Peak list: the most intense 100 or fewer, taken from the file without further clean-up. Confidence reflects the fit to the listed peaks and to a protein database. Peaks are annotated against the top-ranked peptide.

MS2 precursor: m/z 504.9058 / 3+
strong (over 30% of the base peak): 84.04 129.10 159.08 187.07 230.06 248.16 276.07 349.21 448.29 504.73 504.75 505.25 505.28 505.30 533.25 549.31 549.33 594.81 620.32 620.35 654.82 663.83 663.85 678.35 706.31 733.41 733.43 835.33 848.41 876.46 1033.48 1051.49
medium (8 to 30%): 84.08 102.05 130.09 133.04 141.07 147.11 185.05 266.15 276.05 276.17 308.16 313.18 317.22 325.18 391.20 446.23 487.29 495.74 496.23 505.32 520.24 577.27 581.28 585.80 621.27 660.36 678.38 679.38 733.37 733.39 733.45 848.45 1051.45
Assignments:
* 147.11 = y1
* 248.16 = y2
* 349.21 = y3
* 549.33 = y5
* 678.35 = y6
* 1051.49 = y9
* 663.83 = y11^2+
* 187.07 = b2
* 577.27 = b5
* 706.31 = b6
* 835.33 = b7
* 129.10 = y1-18
* 130.09 = y1-17
* 660.36 = y6-18
* 1033.48 = y9-18
* 581.28 = y10-18^2+
* 654.82 = y11-18^2+
* 159.08 = a2
* 391.20 = FKD internal
* 520.24 = EFKD internal
* 84.04 = imm. E-18
* 84.08 = imm. K-17
* 102.05 = imm. E
Best hit: GEFKDEEETVTTK
Certainty: almost certain, 99%
Modified residues: none | Calculated monoisotopic mass: 1511.6991 Da | Error: -2.4 ppm | Intensity explained: 38% | Bond coverage: 9 of 12 | From protein: Clathrin interactor 1 (CLINT1, Q14677) | Taxon: Homo sapiens | Observed mass: 1511.696 Da | Order not fixed by the main ion series: G1-E2, F3-K4, T9-V10

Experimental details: The sample was taken from Homo sapiens. The digesting enzyme was trypsin. Which instrument? TripleTOF 5600.